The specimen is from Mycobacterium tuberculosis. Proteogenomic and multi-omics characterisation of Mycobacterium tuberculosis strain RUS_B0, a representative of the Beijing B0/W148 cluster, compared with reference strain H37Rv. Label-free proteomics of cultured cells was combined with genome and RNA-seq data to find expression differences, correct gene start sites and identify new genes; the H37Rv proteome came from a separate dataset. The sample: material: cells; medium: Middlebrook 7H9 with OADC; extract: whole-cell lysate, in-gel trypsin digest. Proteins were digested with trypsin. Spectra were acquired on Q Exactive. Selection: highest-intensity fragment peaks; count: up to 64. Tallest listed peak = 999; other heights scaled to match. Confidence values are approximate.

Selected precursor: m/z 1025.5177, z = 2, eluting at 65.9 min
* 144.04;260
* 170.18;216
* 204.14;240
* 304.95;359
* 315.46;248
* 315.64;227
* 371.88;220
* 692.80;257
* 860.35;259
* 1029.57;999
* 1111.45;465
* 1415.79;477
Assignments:
m/z 1029.57: y(11)
m/z 1415.79: y(14)
ID: YDADAVC(cam)IIPGTASVAGITR
Match probability: 0.60
Alternative assignments: another sequence or form (0.40)